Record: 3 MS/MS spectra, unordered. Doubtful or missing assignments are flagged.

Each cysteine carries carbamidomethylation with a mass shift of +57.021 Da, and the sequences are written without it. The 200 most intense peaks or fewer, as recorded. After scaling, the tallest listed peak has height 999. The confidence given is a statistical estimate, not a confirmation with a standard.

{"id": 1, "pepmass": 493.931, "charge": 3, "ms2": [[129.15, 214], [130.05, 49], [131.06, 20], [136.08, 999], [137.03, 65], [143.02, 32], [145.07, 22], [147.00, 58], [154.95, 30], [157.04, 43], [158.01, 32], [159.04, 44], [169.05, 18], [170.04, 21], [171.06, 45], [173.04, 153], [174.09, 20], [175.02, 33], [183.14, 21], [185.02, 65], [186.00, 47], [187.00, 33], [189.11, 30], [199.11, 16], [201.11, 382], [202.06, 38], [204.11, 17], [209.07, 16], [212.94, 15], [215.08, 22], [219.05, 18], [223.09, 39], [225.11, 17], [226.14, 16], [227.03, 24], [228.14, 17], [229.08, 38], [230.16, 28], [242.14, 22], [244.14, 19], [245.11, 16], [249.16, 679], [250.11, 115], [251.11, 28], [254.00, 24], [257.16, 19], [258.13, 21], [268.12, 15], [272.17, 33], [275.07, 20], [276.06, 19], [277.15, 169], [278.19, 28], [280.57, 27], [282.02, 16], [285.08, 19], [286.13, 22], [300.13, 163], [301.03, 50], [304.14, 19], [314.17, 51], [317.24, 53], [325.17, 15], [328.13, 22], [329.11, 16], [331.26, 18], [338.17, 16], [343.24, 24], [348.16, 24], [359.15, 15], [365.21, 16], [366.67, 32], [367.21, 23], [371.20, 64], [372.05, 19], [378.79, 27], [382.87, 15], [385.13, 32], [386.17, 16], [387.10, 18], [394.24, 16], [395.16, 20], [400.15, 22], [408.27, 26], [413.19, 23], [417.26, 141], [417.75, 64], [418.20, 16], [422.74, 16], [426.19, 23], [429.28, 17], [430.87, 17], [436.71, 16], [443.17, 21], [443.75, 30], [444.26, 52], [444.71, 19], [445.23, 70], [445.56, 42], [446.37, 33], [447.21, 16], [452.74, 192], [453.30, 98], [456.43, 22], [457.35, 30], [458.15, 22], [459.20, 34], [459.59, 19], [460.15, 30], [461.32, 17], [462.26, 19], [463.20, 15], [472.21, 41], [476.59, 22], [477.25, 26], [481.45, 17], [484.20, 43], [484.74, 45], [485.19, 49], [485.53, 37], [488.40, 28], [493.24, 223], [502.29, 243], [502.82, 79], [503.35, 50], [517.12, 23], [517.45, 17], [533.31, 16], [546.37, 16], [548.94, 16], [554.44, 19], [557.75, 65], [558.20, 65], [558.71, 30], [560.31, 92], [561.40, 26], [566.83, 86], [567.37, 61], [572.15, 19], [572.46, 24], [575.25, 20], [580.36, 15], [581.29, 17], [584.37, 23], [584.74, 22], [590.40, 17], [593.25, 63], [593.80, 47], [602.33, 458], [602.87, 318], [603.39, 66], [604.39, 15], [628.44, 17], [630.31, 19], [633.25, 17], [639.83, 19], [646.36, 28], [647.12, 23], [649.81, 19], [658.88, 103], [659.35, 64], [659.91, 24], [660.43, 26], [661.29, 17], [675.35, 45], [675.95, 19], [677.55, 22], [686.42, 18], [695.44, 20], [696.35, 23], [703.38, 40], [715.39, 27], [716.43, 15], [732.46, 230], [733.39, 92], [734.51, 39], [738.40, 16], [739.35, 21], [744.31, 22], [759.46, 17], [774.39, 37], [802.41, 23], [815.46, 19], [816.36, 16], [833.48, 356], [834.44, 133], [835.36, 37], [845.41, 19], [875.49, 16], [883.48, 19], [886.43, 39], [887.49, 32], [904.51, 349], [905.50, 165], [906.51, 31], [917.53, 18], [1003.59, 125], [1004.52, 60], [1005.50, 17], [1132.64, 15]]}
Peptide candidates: {"YLAEVATGDDKK(+14.02)R": "fair", "YLAEVATGDDKKR(+14.02)": "speculative"}
These differ only in where the modification sits.
Protein: 14-3-3 protein sigma (SFN, P31947)
Residues: 130-142
Species: Homo sapiens
Neutral mass: 1478.771 Da
Annotated peaks under the best match: 136.08 -> Y immonium, 249.16 -> a2, 602.33 -> y11^2, 833.48 -> y7, 904.51 -> y8, 502.29 -> y9^2, 732.46 -> y6, 452.74 -> y8^2, 277.15 -> b2, 905.50 -> y8 isotope, 417.26 -> y7^2, 834.44 -> y7 isotope, 1003.59 -> y9, 658.88 -> y12^2, 733.39 -> y6 isotope, 560.31 -> y4, 566.83 -> y10^2, 1004.52 -> y9 isotope, 317.24 -> y2, 675.35 -> y5, 561.40 -> y4 isotope, 477.25 -> b4, 348.16 -> b3

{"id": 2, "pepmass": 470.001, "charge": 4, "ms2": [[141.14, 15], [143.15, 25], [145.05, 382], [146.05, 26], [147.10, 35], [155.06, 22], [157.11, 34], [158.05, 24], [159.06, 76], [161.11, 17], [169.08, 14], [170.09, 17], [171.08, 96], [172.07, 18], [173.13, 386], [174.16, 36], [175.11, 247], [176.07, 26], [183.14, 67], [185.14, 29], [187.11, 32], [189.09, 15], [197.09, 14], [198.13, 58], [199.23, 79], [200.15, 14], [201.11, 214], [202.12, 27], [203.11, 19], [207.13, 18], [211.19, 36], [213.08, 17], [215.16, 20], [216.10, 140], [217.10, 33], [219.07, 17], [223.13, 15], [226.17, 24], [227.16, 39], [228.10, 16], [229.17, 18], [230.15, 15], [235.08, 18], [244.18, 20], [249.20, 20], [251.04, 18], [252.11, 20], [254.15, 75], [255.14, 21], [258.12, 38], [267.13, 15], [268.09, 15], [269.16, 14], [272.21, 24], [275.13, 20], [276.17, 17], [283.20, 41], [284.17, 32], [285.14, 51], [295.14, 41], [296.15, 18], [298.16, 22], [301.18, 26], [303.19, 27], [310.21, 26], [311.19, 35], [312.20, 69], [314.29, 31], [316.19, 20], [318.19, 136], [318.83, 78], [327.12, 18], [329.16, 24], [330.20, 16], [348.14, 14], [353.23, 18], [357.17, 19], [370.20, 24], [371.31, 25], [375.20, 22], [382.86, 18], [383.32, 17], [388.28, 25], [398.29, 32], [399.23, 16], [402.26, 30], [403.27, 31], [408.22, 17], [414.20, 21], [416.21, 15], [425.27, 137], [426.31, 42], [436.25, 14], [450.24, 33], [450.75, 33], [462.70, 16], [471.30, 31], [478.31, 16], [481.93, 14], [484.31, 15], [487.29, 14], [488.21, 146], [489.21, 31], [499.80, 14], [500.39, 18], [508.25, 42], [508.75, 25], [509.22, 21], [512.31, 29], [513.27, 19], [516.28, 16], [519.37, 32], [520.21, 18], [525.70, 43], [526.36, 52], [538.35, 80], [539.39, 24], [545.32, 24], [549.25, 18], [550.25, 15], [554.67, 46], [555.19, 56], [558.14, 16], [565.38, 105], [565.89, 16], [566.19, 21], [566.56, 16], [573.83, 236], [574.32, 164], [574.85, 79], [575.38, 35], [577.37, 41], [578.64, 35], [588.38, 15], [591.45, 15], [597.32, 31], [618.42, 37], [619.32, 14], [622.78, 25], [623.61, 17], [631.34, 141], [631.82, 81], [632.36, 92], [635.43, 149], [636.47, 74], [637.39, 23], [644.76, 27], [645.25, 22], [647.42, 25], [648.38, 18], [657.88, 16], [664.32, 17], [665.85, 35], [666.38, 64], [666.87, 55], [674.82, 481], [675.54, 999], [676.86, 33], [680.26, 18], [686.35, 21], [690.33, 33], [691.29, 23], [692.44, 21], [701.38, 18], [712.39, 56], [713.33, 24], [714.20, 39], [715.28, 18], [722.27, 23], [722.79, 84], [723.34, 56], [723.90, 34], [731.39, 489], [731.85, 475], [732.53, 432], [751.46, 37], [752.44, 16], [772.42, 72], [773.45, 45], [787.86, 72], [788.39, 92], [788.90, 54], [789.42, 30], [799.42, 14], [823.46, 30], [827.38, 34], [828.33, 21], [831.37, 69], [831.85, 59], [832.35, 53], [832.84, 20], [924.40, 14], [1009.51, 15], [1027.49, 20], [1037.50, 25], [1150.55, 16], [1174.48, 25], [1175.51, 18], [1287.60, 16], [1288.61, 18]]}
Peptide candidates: {"SGASLLSN(+0.98)MSRHPLLHR": "fair"}
Neutral mass: 1875.975 Da
Annotated peaks: 674.82 -> y11^2, 731.85 -> y12^2, 145.05 -> b2, 175.11 -> y1, 573.83 -> y9^2, 635.43 -> y5, 488.21 -> y12^3, 631.34 -> y10^2, 216.10 -> b3, 425.27 -> y3, 318.19 -> y5^2, 788.39 -> y13^2, 722.79 -> y12-NH3^2 or y12-H2O^2, 538.35 -> y4, 636.47 -> y5 isotope, 772.42 -> y6, 312.20 -> y2, 198.13 -> b3-H2O, 285.14 -> b4-H2O, 773.45 -> y6 isotope, 426.31 -> y3 isotope, 303.19 -> b4, 539.39 -> y4 isotope

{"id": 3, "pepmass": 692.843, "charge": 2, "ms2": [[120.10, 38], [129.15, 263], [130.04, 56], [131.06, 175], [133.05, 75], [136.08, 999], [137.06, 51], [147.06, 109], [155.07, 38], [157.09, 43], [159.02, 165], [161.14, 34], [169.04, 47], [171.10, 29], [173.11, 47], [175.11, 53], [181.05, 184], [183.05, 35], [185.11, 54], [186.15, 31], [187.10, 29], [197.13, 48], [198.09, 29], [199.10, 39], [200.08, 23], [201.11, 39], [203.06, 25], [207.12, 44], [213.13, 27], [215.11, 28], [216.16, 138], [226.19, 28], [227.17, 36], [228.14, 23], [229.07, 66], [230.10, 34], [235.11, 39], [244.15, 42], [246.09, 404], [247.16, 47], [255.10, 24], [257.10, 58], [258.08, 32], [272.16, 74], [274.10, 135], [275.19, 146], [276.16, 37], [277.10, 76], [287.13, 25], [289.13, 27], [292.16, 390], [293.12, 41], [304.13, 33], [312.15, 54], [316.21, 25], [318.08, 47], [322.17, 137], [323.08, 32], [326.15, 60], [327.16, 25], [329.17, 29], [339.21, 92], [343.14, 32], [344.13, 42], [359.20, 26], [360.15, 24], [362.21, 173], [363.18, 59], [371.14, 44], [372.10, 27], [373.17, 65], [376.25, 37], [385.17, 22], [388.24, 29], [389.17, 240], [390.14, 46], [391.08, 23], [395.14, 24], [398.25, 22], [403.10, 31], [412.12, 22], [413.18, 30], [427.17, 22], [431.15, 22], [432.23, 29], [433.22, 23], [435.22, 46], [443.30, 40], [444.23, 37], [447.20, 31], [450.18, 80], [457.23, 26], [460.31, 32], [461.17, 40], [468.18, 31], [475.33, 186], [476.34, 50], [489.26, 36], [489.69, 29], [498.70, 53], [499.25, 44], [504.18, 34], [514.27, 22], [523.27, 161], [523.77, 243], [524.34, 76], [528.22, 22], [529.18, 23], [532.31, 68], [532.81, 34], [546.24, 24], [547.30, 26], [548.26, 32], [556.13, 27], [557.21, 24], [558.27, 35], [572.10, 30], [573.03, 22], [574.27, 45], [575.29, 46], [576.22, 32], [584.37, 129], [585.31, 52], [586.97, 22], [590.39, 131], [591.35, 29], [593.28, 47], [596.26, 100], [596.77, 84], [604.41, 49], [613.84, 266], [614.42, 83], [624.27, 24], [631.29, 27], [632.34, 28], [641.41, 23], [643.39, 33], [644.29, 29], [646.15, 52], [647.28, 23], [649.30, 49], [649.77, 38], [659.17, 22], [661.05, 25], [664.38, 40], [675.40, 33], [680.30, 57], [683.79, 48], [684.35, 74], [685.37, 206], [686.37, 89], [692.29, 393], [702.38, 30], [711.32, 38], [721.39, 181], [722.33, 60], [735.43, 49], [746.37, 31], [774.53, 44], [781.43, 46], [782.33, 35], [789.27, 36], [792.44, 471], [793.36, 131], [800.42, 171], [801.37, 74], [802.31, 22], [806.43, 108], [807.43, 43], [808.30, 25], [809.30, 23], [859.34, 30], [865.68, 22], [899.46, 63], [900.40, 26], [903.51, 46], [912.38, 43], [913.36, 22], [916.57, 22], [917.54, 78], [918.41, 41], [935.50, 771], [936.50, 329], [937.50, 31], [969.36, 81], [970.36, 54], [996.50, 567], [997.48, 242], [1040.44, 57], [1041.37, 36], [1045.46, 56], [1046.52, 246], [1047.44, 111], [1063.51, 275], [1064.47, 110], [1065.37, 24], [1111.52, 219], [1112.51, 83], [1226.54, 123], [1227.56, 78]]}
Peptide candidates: {"SAYQE(+14.02)AMDISKK": "good"}
Protein: 14-3-3 protein sigma (SFN, P31947)
Residues: 149-160
Species: Homo sapiens
Neutral mass: 1383.671 Da
Order taken from the database: S1-A2
Annotated peaks: 136.08 -> Y immonium, 935.50 -> y8, 792.44 -> y7, 936.50 -> y8 isotope, 1063.51 -> y9, 613.84 -> y10^2, 129.15 -> y1-H2O, 1046.52 -> y9-NH3, 475.33 -> y4, 721.39 -> y6, 131.06 -> a2, 362.21 -> y3, 159.02 -> b2, 523.27 -> y9-H2O^2, 275.19 -> y2, 322.17 -> b3, 793.36 -> y7 isotope, 590.39 -> y5, 1226.54 -> y10, 1047.44 -> y9-NH3 isotope, 1064.47 -> y9 isotope, 147.06 -> y1, 450.18 -> b4, 1227.56 -> y10 isotope, 722.33 -> y6 isotope, 363.18 -> y3 isotope, 476.34 -> y4 isotope, 593.28 -> b5, 575.29 -> b5-H2O, 664.38 -> b6, 304.13 -> b3-H2O, 432.23 -> b4-H2O, 591.35 -> y5 isotope

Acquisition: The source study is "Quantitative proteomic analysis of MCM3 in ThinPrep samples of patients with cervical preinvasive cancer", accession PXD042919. Sample from Homo sapiens. Proteolysis was carried out with trypsin. MS2 resolution: low (0.5 m/z tolerance).